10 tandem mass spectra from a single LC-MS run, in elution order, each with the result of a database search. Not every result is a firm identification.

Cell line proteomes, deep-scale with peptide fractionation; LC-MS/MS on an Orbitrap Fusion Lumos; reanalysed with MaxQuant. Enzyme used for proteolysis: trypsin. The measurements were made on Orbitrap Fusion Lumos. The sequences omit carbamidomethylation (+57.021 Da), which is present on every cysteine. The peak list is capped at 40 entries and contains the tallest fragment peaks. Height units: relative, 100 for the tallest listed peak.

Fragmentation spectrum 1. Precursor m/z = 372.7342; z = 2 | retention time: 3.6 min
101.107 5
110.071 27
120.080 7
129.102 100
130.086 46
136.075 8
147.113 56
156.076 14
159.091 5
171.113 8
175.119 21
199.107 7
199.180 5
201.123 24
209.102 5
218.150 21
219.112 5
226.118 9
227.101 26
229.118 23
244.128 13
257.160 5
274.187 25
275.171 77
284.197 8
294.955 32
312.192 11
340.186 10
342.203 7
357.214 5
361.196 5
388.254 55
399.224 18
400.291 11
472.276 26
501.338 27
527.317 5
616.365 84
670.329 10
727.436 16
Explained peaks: 147.113 [y1]; 218.150 [y2]; 275.171 [y3]; 388.254 [y4]; 501.338 [y5]; 616.365 [y6]; 244.128 [b2]; 357.214 [b3]; 527.317 [b5]; 129.102 [y1-H2O]; 130.086 [y1-NH3]; 201.123 [y2-NH3]; 257.160 [y3-H2O]; 226.118 [b2-H2O]; 227.101 [b2-NH3]; 340.186 [b3-NH3]; 101.107 [a1]; 171.113 [internal LG]; 229.118 [internal DI]; 284.197 [internal ILG]; 342.203 [internal DIL]; 399.224 [internal DILG]
Peptide matches:
#1 KDILGAK (prob. 99%)

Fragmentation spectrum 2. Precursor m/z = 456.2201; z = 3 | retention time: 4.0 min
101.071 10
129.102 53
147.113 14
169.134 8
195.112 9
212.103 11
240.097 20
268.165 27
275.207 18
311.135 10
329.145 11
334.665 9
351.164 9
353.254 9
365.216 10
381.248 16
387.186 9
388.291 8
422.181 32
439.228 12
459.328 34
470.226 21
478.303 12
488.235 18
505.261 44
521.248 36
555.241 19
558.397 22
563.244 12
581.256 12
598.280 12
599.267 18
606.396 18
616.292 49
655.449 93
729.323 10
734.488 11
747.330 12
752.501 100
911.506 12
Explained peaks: 422.181 [y3]; 521.248 [y4]; 747.330 [b7]; 729.323 [b7-H2O]
Peptide matches:
#1 KPMESSSVVSCR (prob. 90%)

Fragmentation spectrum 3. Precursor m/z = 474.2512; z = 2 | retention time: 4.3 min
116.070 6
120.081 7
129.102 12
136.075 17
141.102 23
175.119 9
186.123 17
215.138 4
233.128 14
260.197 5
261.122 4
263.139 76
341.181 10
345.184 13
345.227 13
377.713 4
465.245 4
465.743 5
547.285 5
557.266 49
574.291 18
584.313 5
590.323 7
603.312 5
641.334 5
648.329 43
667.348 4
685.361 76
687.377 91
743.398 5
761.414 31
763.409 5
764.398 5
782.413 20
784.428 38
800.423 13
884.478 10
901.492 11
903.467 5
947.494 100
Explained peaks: 263.139 [y2]; 603.312 [y5]; 345.184 [b3]; 557.266 [b5]; 685.361 [b6]; 782.413 [b7]; 667.348 [b6-H2O]; 764.398 [b7-H2O]; 465.245 [parent-H2O++]; 947.494 [parent]; 341.181 [internal PDK]; 120.081 [imm. F]; 465.743 [parent-H2O++ iso1]
Peptide matches:
#1 TSRPDKPF (prob. 95%)

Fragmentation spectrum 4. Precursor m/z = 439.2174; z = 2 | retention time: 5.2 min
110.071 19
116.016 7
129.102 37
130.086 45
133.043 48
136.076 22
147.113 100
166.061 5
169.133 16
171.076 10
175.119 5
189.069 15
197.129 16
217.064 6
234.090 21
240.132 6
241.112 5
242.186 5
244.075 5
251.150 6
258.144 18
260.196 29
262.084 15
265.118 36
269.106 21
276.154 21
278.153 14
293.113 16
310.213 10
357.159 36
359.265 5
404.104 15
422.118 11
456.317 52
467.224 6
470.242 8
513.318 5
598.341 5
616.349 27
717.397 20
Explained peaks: 147.113 [y1]; 260.196 [y2]; 359.265 [y3]; 456.317 [y4]; 616.349 [y5]; 717.397 [y6]; 262.084 [b2]; 422.118 [b3]; 129.102 [y1-H2O]; 130.086 [y1-NH3]; 242.186 [y2-H2O]; 244.075 [b2-H2O]; 404.104 [b3-H2O]; 133.043 [a1]; 234.090 [a2]; 169.133 [internal PV-CO]; 197.129 [internal PV]; 310.213 [internal PVL]; 357.159 [internal CPV]; 470.242 [internal CPVL]
Peptide matches:
#1 CTCPVLK (prob. 99%)

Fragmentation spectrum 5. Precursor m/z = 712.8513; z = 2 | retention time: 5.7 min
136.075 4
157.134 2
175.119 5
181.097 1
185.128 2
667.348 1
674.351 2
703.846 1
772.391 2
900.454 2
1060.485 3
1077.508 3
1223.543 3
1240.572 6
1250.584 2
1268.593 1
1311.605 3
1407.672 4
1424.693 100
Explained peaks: 175.119 [y1]; 1077.508 [y8]; 1240.572 [y9]; 1311.605 [y10]; 185.128 [b2]; 1250.584 [b10]; 772.391 [y6-NH3]; 900.454 [y7-NH3]; 1060.485 [y8-NH3]; 1223.543 [y9-NH3]; 157.134 [a2]; 703.846 [parent-H2O++]; 1424.693 [parent]; 136.075 [imm. Y]
Peptide matches:
#1 LAYCQSEELRR (prob. 90%)

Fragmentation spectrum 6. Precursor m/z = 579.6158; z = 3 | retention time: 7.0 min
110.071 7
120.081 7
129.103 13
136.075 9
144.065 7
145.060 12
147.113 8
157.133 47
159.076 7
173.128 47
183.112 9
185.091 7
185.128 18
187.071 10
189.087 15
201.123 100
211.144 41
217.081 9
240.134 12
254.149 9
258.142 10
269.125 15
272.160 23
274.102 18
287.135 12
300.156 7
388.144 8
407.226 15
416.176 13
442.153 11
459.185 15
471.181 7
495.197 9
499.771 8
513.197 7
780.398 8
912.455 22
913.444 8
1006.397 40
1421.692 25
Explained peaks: 147.113 [y1]; 407.226 [y3]; 1421.692 [y11]; 217.081 [b2]; 129.103 [y1-H2O]; 189.087 [a2]; 110.071 [imm. H]; 120.081 [imm. F]; 136.075 [imm. Y]
Peptide matches:
#1 DTVFVNHMEEKPYK (prob. 65%)
#2 TGQEESKAKTGQEESK (prob. 15%)
More than one sequence is compatible with the scan.

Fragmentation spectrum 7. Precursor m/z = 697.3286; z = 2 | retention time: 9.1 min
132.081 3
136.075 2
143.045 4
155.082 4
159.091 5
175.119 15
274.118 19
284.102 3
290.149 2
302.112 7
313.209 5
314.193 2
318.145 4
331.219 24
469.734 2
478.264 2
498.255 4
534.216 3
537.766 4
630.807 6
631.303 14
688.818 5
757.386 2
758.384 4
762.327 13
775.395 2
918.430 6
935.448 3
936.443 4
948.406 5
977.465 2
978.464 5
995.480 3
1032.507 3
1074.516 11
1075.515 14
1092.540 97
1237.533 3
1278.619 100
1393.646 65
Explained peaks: 175.119 [y1]; 331.219 [y2]; 469.734 [y7++]; 995.480 [y8]; 1092.540 [y9]; 1278.619 [y10]; 302.112 [b2]; 948.406 [b8]; 313.209 [y2-H2O]; 314.193 [y2-NH3]; 757.386 [y6-H2O]; 758.384 [y6-NH3]; 978.464 [y8-NH3]; 1075.515 [y9-NH3]; 537.766 [y9-H2O++]; 630.807 [y10-H2O++]; 631.303 [y10-NH3++]; 284.102 [b2-H2O]; 274.118 [a2]; 688.818 [parent-NH3++]; 1393.646 [parent]; 155.082 [internal PG]; 318.145 [internal PGY]; 534.216 [internal PGYSE]; 136.075 [imm. Y]; 159.091 [imm. W]
Peptide matches:
#1 DWPGYSEIDRR (prob. 99%)

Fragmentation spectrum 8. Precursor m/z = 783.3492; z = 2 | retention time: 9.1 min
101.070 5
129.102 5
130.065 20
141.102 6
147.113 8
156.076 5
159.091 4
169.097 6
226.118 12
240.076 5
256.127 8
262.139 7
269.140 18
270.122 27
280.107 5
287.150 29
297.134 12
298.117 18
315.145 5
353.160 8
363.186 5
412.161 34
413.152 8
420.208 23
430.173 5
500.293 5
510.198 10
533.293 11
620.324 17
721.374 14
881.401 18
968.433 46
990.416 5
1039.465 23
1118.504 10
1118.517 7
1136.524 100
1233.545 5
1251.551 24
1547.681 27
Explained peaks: 147.113 [y1]; 262.139 [y2]; 363.186 [y3]; 420.208 [y4]; 533.293 [y5]; 620.324 [y6]; 721.374 [y7]; 881.401 [y8]; 968.433 [y9]; 1039.465 [y10]; 1136.524 [y11]; 1251.551 [y12]; 315.145 [b2]; 430.173 [b3]; 129.102 [y1-H2O]; 1118.517 [y11-H2O]; 1233.545 [y12-H2O]; 297.134 [b2-H2O]; 298.117 [b2-NH3]; 412.161 [b3-H2O]; 510.198 [b4-NH3]; 101.070 [a1]; 287.150 [a2]; 141.102 [internal PA-CO]; 169.097 [internal PA]; 256.127 [internal PAS]; 159.091 [imm. W]
Peptide matches:
#1 QWDPASCTSLGTDK (prob. 99%)

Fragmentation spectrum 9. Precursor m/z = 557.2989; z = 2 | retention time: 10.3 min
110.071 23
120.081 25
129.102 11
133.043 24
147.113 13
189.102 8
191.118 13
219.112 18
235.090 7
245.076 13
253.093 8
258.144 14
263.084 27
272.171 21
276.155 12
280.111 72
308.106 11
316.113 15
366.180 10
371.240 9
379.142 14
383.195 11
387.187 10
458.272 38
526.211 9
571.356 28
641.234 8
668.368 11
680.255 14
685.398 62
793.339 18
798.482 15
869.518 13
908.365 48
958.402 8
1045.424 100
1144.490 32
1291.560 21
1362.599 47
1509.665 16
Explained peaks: 272.171 [y2]; 371.240 [y3]; 458.272 [y4]; 571.356 [y5]; 685.398 [y6]; 798.482 [y7]; 869.518 [y8]; 245.076 [b2]; 316.113 [b3]; 668.368 [y6-NH3]; 526.211 [b5-NH3]
Peptide matches:
#1 EDALNLSVPR (prob. 99%)

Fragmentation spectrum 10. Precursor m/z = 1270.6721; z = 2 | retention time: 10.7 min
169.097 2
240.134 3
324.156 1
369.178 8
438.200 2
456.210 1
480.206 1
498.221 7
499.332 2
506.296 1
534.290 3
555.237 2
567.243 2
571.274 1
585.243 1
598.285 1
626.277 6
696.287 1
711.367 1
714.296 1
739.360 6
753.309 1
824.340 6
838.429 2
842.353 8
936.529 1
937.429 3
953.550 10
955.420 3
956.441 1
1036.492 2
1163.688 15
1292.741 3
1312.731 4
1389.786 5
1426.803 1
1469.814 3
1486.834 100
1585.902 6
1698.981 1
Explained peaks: 499.332 [y4]; 953.550 [y9]; 1163.688 [y11]; 1292.741 [y12]; 1389.786 [y13]; 1486.834 [y14]; 1585.902 [y15]; 1698.981 [y16]; 456.210 [b5]; 585.243 [b6]; 714.296 [b7]; 842.353 [b9]; 955.420 [b10]; 936.529 [y9-NH3]; 1469.814 [y14-NH3]; 438.200 [b5-H2O]; 567.243 [b6-H2O]; 696.287 [b7-H2O]; 753.309 [b8-H2O]; 824.340 [b9-H2O]; 937.429 [b10-H2O]; 1036.492 [b11-H2O]; 169.097 [internal PA]; 240.134 [internal PAA]; 324.156 [internal PPE]; 369.178 [internal EPAA]; 498.221 [internal PAAEE]; 534.290 [internal PPEPI]; 555.237 [internal PAAEEG]
Peptide matches:
#1 SEPAAEEGALVPPEPIPGTAQPVKR (prob. 90%)